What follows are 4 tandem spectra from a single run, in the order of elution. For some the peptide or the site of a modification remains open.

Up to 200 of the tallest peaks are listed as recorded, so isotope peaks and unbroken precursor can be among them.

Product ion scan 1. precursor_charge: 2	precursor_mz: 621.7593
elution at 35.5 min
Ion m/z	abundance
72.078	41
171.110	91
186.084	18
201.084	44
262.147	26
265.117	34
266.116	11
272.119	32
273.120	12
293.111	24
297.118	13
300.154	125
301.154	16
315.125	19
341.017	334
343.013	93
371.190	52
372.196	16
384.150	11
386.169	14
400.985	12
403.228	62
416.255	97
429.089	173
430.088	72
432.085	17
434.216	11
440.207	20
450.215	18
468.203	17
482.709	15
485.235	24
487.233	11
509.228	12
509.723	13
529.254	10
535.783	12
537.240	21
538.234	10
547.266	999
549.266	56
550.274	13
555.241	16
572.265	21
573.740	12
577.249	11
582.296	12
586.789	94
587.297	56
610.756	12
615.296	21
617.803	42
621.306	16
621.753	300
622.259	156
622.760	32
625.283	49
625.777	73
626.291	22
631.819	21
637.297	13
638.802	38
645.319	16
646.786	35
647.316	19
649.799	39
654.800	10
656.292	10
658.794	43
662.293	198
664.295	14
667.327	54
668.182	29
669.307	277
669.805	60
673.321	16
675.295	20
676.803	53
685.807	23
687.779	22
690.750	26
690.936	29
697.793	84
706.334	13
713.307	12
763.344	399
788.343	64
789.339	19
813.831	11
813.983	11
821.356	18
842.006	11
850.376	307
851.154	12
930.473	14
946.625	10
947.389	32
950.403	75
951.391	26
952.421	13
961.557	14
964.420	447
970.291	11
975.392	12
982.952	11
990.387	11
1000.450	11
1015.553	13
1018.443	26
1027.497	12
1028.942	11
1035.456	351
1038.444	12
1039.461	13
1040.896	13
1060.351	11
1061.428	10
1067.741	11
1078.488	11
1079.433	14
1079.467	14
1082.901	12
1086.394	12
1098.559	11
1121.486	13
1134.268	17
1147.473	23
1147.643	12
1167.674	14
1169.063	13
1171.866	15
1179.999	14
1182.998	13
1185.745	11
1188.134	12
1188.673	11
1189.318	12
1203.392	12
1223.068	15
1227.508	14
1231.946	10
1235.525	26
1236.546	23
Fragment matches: {"265.12": "a2", "293.11": "b2", "621.75": "p++", "622.26": "p++ M+1", "622.76": "p++ M+2", "706.33": "y6", "821.36": "y7", "950.40": "y8", "1061.43": "y9-H2O", "1079.43": "y9"}
Best candidate: YEEDDEDTVK 90%
Theoretical neutral mass: 1241.4936 Da
Explained intensity: 9%
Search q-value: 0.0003
Precursor neutral mass: 1241.504 Da
Residues the ladder does not order: D5-K10

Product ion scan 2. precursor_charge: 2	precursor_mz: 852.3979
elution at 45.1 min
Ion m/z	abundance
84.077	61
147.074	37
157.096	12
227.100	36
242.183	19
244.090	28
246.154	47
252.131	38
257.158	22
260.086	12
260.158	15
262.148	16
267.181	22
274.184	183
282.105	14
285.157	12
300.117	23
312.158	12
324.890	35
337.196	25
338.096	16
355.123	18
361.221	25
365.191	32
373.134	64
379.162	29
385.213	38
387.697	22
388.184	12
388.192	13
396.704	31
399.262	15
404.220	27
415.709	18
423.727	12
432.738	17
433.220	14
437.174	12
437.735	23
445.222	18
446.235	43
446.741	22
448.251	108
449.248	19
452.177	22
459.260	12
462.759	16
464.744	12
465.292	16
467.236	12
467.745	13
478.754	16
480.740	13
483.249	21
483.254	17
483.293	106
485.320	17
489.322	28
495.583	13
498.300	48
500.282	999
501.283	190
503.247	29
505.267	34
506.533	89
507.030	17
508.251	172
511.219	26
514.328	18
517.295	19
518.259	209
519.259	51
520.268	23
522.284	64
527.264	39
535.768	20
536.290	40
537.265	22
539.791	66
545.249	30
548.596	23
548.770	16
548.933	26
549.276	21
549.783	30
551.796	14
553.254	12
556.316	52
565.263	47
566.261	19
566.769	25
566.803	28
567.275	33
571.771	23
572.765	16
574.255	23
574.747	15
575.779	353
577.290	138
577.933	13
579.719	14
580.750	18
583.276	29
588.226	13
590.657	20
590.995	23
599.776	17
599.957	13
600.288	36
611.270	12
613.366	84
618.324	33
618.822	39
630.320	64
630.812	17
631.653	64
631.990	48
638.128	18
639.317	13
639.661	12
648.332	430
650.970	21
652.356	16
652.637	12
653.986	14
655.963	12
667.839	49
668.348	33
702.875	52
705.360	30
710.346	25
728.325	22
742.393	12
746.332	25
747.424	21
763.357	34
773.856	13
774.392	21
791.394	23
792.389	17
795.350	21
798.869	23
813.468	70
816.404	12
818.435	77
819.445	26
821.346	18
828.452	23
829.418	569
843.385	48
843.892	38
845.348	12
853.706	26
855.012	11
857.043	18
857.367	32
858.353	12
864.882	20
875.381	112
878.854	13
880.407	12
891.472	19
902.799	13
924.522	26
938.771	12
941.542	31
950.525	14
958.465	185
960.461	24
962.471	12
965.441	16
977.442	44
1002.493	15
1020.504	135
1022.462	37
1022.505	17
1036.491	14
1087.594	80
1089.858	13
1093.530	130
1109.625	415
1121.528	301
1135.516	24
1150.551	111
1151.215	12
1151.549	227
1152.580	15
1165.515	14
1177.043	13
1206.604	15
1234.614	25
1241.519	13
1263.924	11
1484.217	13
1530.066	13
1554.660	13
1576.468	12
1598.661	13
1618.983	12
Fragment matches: {"244.09": "b2", "257.16": "y2-NH3", "274.18": "y2", "355.12": "b3-H2O", "373.13": "b3", "385.21": "y3-NH3", "452.18": "b4-H2O", "565.26": "b5-H2O", "566.26": "b5-H2O M+1", "583.28": "b5", "728.33": "b6-H2O", "746.33": "b6", "829.42": "y7", "843.39": "p-H2O++", "843.89": "p-H2O++ M+1", "857.37": "b7-H2O", "858.35": "b7-NH3", "875.38": "b7", "958.47": "y8", "1121.53": "y9", "1234.61": "y10"}
Best candidate: ENEPIYEPSQDQVR 99%
Theoretical neutral mass: 1702.7798 Da
Explained intensity: 19%
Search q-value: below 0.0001
Precursor neutral mass: 1702.781 Da
Residues the ladder does not order: E1-N2, P8-Q12, V13-R14

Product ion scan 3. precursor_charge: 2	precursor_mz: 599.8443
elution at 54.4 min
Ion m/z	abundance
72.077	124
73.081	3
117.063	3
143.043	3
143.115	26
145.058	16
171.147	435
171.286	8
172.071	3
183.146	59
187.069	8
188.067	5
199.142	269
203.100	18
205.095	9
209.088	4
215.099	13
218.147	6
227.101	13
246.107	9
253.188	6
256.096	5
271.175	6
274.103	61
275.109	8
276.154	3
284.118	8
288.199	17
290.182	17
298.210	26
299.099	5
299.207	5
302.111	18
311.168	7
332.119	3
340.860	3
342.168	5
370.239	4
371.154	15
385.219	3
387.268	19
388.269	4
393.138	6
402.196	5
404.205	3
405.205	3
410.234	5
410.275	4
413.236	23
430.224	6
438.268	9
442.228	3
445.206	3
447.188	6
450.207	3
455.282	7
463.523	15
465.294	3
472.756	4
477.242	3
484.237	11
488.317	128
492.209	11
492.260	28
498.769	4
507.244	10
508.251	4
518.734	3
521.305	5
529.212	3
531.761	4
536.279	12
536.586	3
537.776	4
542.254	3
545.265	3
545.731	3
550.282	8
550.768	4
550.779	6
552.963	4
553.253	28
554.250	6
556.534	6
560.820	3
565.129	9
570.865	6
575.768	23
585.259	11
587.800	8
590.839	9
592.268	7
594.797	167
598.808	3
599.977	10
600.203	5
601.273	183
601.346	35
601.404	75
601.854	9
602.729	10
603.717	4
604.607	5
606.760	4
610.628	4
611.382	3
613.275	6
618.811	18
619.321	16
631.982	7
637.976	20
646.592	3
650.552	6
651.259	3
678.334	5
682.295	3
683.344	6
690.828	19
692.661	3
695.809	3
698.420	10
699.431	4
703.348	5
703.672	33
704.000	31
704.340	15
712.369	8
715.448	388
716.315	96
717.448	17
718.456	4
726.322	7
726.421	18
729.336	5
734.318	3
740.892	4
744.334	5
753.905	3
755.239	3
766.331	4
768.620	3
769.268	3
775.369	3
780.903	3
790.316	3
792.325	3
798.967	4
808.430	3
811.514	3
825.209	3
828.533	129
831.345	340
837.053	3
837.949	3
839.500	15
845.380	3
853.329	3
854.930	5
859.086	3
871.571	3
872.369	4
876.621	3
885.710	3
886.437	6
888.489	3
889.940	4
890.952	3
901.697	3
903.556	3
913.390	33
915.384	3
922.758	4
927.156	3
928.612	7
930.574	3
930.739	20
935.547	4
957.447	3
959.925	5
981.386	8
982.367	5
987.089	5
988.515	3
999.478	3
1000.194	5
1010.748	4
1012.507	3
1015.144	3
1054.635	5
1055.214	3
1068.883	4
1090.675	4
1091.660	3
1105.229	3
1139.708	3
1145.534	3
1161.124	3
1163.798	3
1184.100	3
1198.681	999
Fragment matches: {"117.06": "a2", "145.06": "b2", "246.11": "a3", "256.10": "b3-H2O", "271.18": "y2-NH3", "274.10": "b3", "275.11": "b3 M+1", "288.20": "y2", "370.24": "y3-NH3", "371.15": "b4", "387.27": "y3", "388.27": "y3 M+1", "438.27": "int PINI", "484.24": "b5", "488.32": "y4", "590.84": "p-H2O++", "698.42": "y6-NH3", "715.45": "y6", "811.51": "y7-NH3", "828.53": "y7", "1054.64": "y9", "1198.68": "p"}
Best candidate: SGEPINITVIR 99%
Theoretical neutral mass: 1197.6717 Da
Explained intensity: 39%
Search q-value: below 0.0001
Precursor neutral mass: 1197.674 Da
Residues the ladder does not order: S1-G2, N6-I7, I10-R11

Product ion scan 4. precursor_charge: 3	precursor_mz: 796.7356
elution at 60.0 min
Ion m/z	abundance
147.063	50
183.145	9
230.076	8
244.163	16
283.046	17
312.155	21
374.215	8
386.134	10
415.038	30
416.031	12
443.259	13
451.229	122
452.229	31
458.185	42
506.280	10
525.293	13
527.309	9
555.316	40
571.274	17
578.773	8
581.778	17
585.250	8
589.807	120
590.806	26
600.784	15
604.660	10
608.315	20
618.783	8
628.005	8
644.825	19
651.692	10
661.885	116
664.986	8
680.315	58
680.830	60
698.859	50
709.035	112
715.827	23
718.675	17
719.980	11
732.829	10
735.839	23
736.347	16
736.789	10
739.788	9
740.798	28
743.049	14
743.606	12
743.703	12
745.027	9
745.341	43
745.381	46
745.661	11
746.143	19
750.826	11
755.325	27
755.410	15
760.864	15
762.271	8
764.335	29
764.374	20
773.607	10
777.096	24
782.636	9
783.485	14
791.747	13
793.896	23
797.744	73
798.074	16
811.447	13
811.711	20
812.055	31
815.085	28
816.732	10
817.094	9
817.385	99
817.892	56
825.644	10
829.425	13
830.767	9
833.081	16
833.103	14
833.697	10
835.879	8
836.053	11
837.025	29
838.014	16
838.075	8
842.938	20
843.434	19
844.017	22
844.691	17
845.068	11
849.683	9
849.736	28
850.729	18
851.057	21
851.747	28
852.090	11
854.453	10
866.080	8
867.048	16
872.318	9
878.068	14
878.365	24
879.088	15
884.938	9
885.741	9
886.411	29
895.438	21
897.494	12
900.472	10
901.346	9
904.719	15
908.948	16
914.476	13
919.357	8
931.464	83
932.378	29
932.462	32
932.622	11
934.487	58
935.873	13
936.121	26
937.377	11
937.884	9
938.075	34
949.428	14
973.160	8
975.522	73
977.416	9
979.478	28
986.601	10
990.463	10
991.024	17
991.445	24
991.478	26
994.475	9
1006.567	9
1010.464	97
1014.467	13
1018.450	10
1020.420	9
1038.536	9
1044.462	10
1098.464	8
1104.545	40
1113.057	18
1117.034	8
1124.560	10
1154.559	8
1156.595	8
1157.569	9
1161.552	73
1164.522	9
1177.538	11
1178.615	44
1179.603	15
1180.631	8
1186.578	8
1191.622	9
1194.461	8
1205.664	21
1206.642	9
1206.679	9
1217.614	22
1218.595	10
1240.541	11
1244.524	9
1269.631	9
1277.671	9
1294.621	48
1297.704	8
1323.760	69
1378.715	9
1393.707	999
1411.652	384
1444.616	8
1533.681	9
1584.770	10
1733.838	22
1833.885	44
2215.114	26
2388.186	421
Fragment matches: {"506.28": "y4", "555.32": "b5", "581.78": "y11-H2O++", "817.39": "y17++", "817.89": "y17++ M+1", "895.44": "y8", "1010.46": "y9", "1294.62": "y13", "1833.89": "y19", "2388.19": "p"}
Best candidate: VDINITVGGPQGGGIDTSSNMISR 60%
Precursor neutral mass: 2387.185 Da

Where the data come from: Source species: Cuniculiplasma divulgatum. The study asks how the acidophilic archaeon Cuniculiplasma divulgatum responds to a short cold shock. Triplicate exponential cultures grown at 37 °C were split; one half was placed at 0 °C for 3 h while the other half stayed at 37 °C, and intracellular proteomes were compared by label-free quantification. The sample: strain: S5 (JCM 30642T); material: cells; medium: modified DSMZ medium 88. Protease for the digest: trypsin.